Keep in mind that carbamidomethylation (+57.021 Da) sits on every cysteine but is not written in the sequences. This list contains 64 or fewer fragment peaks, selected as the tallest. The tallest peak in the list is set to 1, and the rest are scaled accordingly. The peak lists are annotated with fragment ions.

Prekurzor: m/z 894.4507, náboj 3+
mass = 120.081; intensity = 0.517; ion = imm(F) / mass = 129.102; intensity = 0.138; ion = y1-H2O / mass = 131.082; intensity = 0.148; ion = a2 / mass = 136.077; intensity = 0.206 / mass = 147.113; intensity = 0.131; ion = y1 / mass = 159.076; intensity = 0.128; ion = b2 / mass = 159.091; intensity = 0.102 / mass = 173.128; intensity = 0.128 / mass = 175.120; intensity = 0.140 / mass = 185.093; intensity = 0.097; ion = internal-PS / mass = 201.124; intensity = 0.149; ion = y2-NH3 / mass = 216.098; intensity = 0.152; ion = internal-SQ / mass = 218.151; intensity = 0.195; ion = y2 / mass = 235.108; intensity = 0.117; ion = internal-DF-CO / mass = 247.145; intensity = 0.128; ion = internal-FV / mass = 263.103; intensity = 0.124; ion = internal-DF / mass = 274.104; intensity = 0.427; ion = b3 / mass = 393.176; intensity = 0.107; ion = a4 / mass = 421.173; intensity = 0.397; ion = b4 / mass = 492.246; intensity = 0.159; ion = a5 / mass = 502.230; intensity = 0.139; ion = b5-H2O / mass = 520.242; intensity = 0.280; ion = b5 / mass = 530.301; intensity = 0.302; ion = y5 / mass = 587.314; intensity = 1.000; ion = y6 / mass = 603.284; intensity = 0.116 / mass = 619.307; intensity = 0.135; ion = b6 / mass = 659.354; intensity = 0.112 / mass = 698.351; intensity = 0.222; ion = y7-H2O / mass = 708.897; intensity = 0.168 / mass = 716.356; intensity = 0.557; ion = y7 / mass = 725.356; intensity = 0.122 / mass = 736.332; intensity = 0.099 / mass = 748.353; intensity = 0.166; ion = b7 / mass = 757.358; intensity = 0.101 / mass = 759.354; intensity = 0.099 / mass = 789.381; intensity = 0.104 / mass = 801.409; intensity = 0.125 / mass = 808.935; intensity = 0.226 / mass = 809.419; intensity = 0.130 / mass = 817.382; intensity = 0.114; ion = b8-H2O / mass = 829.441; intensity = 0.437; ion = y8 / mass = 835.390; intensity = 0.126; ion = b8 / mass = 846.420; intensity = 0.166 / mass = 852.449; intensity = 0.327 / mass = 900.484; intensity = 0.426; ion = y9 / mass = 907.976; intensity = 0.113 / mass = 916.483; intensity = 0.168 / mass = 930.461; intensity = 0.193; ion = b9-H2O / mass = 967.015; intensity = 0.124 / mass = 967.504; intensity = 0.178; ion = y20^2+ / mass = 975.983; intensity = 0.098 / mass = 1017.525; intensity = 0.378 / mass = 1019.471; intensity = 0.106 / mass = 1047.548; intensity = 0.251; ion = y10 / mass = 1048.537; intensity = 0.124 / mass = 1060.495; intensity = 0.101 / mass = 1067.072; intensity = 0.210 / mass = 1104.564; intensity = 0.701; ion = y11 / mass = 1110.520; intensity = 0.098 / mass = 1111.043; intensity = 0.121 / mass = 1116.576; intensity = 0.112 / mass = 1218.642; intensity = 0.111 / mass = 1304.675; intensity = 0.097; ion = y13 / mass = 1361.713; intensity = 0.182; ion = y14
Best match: SADFVVESIGSEVGSLGFAIEGPSQAK (confidence 0.99)
Modifications: none
Monoisotopic mass: 2680.3232 Da
Explained intensity: 67%
Bond coverage: 18 of 26
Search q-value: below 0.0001
Precursor neutral mass: 2680.330 Da
Residues whose order the peaks leave open: S1-A2, I9-V13, S15-L16, P23-Q25

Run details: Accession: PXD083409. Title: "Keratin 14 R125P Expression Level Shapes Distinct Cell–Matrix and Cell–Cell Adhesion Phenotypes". Sample source (organism): Homo sapiens. Sample conditions: material: integrin adhesion complexes from keratinocytes; time: 72 h culture; extract: DTBP-crosslinked integrin adhesion complex isolation, in-gel trypsin digestion. Protease for the digest: trypsin. Instrument: Q Exactive HF.